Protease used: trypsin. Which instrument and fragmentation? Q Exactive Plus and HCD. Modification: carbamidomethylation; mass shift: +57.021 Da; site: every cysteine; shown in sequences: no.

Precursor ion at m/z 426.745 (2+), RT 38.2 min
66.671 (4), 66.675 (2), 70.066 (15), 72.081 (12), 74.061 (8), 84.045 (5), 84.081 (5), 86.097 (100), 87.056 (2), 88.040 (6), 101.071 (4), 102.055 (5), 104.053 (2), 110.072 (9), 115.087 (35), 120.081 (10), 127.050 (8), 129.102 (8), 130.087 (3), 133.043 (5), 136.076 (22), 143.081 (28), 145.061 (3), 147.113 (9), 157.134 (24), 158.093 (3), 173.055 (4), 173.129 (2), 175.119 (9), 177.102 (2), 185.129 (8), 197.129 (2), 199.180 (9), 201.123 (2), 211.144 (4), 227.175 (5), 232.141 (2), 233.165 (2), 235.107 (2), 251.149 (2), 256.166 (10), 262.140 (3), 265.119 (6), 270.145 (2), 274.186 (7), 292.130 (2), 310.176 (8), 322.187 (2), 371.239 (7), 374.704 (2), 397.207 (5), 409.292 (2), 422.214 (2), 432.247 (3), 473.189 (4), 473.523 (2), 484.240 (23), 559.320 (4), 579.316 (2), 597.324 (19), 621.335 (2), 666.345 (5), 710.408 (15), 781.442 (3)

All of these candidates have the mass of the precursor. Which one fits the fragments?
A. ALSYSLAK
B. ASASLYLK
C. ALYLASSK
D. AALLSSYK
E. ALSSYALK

D. Matching b and y ions: 3 for A, 2 for B, 3 for C, 9 for D and 3 for E.

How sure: 99%
Fragment annotation: 84.081 is imm(K-NH3); 86.097 is imm(L/I); 115.087 is a(2)+; 129.102 is y(1)-H2O+; 130.087 is y(1)-NH3+; 136.076 is imm(Y); 143.081 is b(2)+; 147.113 is y(1)+; 157.134 is AL-CO internal; 173.129 is LS-CO internal; 185.129 is AL internal; 199.180 is LL-CO internal; 201.123 is LS internal; 227.175 is LL internal; 256.166 is b(3)+; 310.176 is y(2)+; 397.207 is y(3)+; 484.240 is y(4)+; 579.316 is y(5)-H2O+; 597.324 is y(5)+; 710.408 is y(6)+; 781.442 is y(7)+